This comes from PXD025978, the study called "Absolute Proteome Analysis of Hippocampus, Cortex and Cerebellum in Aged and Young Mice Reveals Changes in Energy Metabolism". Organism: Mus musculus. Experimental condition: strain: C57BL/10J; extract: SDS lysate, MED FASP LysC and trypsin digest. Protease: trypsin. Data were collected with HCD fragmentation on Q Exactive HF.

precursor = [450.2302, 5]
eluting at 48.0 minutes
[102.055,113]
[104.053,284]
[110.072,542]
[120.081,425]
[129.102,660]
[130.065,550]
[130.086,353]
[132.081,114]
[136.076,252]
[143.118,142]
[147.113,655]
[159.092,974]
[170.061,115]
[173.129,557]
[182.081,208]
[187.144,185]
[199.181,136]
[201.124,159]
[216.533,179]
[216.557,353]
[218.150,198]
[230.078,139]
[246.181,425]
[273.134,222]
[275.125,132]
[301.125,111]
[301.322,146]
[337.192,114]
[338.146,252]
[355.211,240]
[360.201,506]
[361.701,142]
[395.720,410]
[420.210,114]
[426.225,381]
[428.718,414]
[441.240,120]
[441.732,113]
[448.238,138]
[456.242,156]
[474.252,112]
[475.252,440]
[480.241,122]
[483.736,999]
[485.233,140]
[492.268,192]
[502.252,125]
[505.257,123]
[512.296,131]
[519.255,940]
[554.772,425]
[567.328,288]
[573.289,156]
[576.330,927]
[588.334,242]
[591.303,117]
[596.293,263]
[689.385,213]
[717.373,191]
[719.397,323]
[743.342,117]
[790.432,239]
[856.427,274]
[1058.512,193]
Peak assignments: 147.113: y(1) +K, 218.150: y(2) +A, 355.211: y(3) +H, 492.268: y(4) +H, 719.397: y(7) +GGL, 360.201: y(7)^2, 790.432: y(8) +A, 395.720: y(8)^2, 512.296: b(4), 856.427: b(7) +QTD, 428.718: b(7)^2, 1058.512: b(9) +MA, 129.102: y(1)-H2O, 130.086: y(1)-NH3, 201.124: y(2)-NH3, 485.233: b(8)-H2O^2, 104.053: Imm-M, 110.072: Imm-H, 159.092: Imm-W
Proposed peptides:
* LNRQQTDMAVNWAGGLHHAK [90%]
PTMs: none
Molecular formula: C96H151N33O28S
Calculated monoisotopic mass: 2246.1127 Da
Mass error: +0.9 ppm
Explained intensity: 37%
Cleavages seen: 9 of 19
Taxon: Mus musculus
Order not fixed by the main ion series: L1-Q4, Q5-D7, M8-A9, V10-W12, G14-L16